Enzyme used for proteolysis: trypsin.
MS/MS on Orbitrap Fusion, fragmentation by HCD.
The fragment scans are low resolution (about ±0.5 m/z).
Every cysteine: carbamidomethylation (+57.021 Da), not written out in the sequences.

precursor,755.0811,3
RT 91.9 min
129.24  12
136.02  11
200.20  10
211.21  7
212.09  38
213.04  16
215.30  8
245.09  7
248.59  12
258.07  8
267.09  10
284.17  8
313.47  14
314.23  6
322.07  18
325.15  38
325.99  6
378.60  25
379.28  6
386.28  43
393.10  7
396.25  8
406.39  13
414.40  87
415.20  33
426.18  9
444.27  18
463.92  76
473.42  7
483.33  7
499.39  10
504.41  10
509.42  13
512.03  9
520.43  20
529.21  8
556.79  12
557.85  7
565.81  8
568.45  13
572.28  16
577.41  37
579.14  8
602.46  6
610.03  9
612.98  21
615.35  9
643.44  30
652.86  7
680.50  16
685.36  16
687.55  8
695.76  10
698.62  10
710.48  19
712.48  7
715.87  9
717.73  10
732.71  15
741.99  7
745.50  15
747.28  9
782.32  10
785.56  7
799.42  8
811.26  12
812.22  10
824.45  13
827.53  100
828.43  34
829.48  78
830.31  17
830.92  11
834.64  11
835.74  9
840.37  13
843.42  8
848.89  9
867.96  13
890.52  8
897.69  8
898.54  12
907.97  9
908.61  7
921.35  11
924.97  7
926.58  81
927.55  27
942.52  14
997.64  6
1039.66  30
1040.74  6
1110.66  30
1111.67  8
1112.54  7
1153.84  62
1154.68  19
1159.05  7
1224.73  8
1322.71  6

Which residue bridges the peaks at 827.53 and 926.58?
A difference of 99.05 is observed; it matches valine (V), residue mass 99.07.

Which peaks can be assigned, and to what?
827.53: b8 | 414.40: b8++ | 926.58: b9 | 829.48: y7 | 463.92: b9++ | 1153.84: y10 | 577.41: y10++ | 828.43: b8 iso1 | 643.44: b6 | 1110.66: b11 | 1039.66: b10 | 927.55: b9 iso1 | 612.98: y11++ | 520.43: b10++ | 1154.68: y10 iso1 | 444.27: y4 | 830.31: y7 iso1 | 572.28: y5 | 942.52: y8 | 811.26: y15++ | 898.54: a9 | 615.35: a6 | 1111.67: b11 iso1 | 1224.73: y11 | 908.61: b9-H2O | 1040.74: b10 iso1

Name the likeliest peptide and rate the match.
HGFTSLLAVIAPNLPCKPNTL (99%)

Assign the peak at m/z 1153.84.
m/z 1153.84 is assigned as y10, that is, the last 10 residues (PNLPCKPNTL), charge 1+.

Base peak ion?
m/z 827.53 = b8; the first 8 residues (HGFTSLLA), charge 1+.

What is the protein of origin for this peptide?
5,6,7,8-tetrahydromethanopterin hydro-lyase (Mchl_2169, B7KXE2), residues 47 to 67.

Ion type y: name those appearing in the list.
y4, y5, y7, y8, y10, y11 and y15.